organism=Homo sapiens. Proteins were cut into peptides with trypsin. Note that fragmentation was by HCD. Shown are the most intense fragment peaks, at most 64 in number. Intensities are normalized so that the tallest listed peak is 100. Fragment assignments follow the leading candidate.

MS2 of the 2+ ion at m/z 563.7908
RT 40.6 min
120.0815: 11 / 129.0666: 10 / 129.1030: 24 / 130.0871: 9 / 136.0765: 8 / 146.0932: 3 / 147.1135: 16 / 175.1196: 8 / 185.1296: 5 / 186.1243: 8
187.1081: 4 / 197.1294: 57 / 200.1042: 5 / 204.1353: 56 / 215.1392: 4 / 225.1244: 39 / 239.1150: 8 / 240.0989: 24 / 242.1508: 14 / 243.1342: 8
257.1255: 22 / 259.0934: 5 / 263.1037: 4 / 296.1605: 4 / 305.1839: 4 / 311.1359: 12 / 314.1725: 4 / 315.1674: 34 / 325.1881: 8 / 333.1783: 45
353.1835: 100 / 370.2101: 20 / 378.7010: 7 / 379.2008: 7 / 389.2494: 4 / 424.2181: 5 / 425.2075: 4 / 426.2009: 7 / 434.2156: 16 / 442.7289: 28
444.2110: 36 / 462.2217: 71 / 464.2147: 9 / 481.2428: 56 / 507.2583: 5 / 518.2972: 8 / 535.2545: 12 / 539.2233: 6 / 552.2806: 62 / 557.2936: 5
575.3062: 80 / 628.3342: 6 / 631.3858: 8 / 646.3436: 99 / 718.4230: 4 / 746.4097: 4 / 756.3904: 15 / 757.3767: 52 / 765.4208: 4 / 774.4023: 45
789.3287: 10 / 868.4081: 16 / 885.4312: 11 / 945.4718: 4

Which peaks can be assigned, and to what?
353.1835,b3
646.3436,y6
575.3062,y5
462.2217,y4
552.2806,b5
197.1294,a2
481.2428,b4
204.1353,y2
757.3767,y7-NH3
774.4023,y7
333.1783,y3
225.1244,b2
444.2110,y4-H2O
315.1674,y3-H2O
442.7289,y8-H2O++
129.1030,y1-H2O
257.1255,QQ internal
370.2101,LQQ internal
147.1135,y1
756.3904,y7-H2O
242.1508,LQ internal
535.2545,b5-NH3
885.4312,y8-NH3
464.2147,b4-NH3
130.0871,y1-NH3
186.1243,y2-H2O
243.1342,LE internal
325.1881,a3
378.7010,y7-H2O++
628.3342,y6-H2O
185.1296,AL internal
200.1042,QA internal
259.0934,EE internal
557.2936,y5-H2O
187.1081,y2-NH3
215.1392,LE-CO internal
296.1605,ALE-H2O internal
314.1725,ALE internal

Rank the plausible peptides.
(pyro)-QLQQALEEGK (almost certain)

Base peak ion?
That peak, m/z 353.1835, is b3: the first 3 residues (QLQ), charge 1+.

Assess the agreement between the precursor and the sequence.
Calculated m/z 563.7906 implies an error of +0.4 ppm.

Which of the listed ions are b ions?
b2, b3, b4 and b5.